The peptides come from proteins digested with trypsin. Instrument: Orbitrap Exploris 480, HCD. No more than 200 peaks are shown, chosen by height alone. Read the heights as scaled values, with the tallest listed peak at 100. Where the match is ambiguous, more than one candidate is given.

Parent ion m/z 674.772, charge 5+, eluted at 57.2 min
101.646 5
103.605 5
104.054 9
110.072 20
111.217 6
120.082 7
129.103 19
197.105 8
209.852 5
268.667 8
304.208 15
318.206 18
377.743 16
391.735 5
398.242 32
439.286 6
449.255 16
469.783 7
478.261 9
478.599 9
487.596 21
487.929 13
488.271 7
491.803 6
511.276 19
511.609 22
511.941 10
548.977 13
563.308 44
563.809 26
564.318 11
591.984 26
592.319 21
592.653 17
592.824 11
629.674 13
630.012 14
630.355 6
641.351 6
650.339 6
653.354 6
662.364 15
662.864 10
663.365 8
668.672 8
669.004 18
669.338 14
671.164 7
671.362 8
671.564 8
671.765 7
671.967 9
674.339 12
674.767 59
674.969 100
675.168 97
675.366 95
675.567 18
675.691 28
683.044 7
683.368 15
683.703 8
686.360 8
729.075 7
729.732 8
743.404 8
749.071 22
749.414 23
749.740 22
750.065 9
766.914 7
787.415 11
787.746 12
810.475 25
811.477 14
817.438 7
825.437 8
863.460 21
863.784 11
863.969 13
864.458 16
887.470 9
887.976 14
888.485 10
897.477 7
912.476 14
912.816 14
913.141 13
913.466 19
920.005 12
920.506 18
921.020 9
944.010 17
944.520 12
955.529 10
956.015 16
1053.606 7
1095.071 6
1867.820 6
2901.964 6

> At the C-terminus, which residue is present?
K = lysine.

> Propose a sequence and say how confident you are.
GRPKPVFDLDPTHALELIADMDKGLEIPGPK 90%

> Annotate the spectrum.
104.054: imm(M)
110.072: imm(H)
120.082: imm(F)
129.103: y(1)-H2O
197.105: b(2)-NH3
268.667: b(5) 2+
318.206: b(6) 2+
391.735: b(7) 2+
398.242: y(4)
439.286: b(4)
449.255: b(8) 2+
469.783: y(9) 2+
487.596: b(13) 3+
487.929: b(13) 3+ iso1
511.276: b(14) 3+
511.609: b(14) 3+ iso1
511.941: b(14) 3+ iso2
548.977: b(15) 3+
563.308: b(10) 2+
563.809: b(10) 2+ iso1
591.984: b(16) 3+
592.319: b(16) 3+ iso1
592.653: b(16) 3+ iso2
629.674: b(17) 3+
630.012: b(17) 3+ iso1
650.339: y(12) 2+
653.354: b(12)-H2O 2+
662.364: b(12) 2+
662.864: b(12) 2+ iso1
663.365: y(30) 5+
671.164: prec-H2O 5+
671.362: prec-NH3 5+
671.564: prec-NH3 5+ iso1
671.765: prec-NH3 5+ iso2
671.967: prec-NH3 5+ iso3
674.767: prec 5+
674.969: prec 5+ iso1
675.168: prec 5+ iso2
675.366: prec 5+ iso3
683.044: y(19) 3+
749.071: y(21) 3+
787.415: y(22) 3+
787.746: y(22) 3+ iso1
810.475: y(8)
811.477: y(8) iso1
863.460: y(16) 2+
863.969: y(16) 2+ iso1
887.470: b(16) 2+
887.976: b(16) 2+ iso1
888.485: b(16) 2+ iso2
912.476: y(25) 3+
912.816: y(25) 3+ iso1
920.005: y(17) 2+
920.506: y(17) 2+ iso1
944.010: b(17) 2+
955.529: y(18) 2+
1053.606: y(10)